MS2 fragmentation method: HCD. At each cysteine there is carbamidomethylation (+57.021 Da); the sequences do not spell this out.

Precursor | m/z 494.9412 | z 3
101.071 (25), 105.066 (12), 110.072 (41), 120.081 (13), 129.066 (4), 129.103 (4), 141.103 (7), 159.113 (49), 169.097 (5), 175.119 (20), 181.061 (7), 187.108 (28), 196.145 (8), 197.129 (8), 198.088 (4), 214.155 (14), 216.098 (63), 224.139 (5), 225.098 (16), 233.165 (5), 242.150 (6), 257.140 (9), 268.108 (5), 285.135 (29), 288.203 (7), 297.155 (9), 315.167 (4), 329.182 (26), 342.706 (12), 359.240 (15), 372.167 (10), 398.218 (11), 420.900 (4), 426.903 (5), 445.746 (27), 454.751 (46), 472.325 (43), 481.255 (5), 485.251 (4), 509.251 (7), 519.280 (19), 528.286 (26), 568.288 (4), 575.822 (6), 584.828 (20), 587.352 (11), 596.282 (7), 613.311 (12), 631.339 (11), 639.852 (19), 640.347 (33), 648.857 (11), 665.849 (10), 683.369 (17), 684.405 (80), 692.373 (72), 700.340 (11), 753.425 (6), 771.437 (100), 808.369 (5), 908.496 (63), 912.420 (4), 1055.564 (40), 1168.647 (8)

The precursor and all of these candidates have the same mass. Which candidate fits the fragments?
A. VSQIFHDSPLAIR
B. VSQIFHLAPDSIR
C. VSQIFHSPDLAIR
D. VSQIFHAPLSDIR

C.

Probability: 99%
Fragment annotation: {"175.12": "y1", "288.20": "y2", "359.24": "y3", "472.33": "y4", "587.35": "y5", "684.41": "y6", "342.71": "y6^2", "771.44": "y7", "908.50": "y8", "454.75": "y8^2", "1055.56": "y9", "528.29": "y9^2", "1168.65": "y10", "584.83": "y10^2", "648.86": "y11^2", "692.37": "y12^2", "187.11": "b2", "315.17": "b3", "753.43": "y7-18", "445.75": "y8-18^2", "519.28": "y9-18^2", "575.82": "y10-18^2", "639.85": "y11-18^2", "640.35": "y11-17^2", "683.37": "y12-18^2", "169.10": "b2-18", "297.16": "b3-18", "159.11": "a2", "198.09": "SQ-18 internal", "214.16": "QI-28 internal", "216.10": "SQ internal", "225.10": "HS internal", "242.15": "QI internal", "257.14": "FH-28 internal", "285.14": "FH internal", "329.18": "SQI internal", "372.17": "FHS internal", "398.22": "IFH internal", "485.25": "IFHS internal", "101.07": "Q immonium", "110.07": "H immonium", "120.08": "F immonium"}